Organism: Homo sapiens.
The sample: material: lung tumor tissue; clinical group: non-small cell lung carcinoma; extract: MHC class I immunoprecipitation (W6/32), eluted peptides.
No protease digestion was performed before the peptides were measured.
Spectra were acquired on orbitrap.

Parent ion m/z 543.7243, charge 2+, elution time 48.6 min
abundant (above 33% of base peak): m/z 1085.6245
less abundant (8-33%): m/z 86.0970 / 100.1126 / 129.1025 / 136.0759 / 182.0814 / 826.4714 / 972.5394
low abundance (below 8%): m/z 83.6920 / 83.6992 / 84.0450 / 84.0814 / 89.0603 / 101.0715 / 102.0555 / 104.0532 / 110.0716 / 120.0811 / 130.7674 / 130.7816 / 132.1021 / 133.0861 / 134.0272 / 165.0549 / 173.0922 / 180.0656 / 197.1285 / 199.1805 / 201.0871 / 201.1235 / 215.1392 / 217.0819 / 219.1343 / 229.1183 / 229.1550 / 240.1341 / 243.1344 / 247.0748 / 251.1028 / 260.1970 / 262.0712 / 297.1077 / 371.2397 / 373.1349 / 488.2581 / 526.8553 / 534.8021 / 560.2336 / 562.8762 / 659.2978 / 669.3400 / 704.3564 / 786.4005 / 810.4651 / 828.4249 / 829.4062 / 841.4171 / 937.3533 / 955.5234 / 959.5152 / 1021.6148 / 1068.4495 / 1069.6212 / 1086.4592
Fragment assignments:
182.08 y_1+
297.11 y_2+
560.23 b_5+
659.30 b_6+
84.05 immonium E-H2O
101.07 immonium Q
102.06 immonium E
104.05 immonium M
136.08 immonium Y
Candidates, best first:
1. TSEQNVMDY, probability 0.90
Modifications: none; Elemental formula: C44H67N11O19S; Error: +0.5 ppm; Bond coverage: 4 of 8; Organism: Homo sapiens; Observed mass: 1085.434 Da